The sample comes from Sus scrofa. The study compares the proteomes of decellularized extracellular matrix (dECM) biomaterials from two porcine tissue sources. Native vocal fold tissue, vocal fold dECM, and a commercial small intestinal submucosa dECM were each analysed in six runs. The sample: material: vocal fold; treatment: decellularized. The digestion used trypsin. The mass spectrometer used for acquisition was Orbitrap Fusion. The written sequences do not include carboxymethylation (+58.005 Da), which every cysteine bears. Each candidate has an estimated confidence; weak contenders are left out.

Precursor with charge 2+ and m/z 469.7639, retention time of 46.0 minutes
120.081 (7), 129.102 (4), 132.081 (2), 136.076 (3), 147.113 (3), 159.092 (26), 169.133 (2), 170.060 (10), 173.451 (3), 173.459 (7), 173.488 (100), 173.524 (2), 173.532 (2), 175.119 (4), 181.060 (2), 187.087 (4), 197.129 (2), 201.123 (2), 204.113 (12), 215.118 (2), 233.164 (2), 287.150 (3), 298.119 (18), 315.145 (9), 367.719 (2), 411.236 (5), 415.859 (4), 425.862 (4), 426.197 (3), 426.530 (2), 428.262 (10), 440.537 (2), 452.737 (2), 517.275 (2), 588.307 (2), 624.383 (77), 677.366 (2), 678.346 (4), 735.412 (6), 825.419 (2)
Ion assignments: y1 at 175.119, y4 at 428.262, y6 at 624.383, b2 at 315.145, y4-NH3 at 411.236, y7-NH3 at 735.412, b2-NH3 at 298.119, a2 at 287.150, int. PV-CO at 169.133, int. PV at 197.129, Imm-W at 159.092
Ranked matches:
* WQPVPGVR (high)
Precursor mass error: -0.1 ppm; Matched intensity: 45%; Cleavages seen: 3 of 7; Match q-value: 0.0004; Protein match: Collagen alpha-1(VII) chain (COL7A1, A0A8D1EJ20); Taxon: Sus scrofa; Residues the ladder does not order: W1-Q2, P3-V4, P5-V7